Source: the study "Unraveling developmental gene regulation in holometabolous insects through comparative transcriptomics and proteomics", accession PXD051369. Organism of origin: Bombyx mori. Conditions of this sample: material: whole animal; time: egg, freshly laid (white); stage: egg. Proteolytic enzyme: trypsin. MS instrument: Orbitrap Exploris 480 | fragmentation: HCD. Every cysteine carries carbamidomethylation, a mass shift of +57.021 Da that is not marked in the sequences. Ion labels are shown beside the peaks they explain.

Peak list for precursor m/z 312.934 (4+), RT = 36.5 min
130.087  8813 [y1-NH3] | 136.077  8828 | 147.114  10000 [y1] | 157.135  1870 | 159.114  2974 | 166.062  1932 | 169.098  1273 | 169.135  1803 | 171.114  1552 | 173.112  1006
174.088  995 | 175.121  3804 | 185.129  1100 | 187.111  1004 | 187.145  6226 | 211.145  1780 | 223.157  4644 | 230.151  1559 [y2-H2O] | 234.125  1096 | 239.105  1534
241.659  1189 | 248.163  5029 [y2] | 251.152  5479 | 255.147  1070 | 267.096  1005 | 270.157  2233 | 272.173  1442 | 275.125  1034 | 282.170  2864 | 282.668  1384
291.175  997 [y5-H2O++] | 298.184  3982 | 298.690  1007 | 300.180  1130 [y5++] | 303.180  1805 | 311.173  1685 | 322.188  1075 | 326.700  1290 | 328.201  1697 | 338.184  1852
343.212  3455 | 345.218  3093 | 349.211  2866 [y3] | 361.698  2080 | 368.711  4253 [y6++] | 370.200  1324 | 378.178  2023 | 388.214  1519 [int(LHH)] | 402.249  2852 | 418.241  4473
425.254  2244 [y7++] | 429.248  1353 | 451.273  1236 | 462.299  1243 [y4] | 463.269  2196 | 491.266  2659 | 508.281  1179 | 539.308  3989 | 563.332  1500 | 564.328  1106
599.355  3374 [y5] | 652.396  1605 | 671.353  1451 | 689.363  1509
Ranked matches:
#1 VNSVLHHITTK, probability 98%
Molecular formula: C55H93N17O16 | Monoisotopic mass: 1247.6986 Da | Bonds covered: 7 of 10 | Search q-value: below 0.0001 | Precursor neutral mass: 1247.707 Da | Order not fixed by the main ion series: V1-V4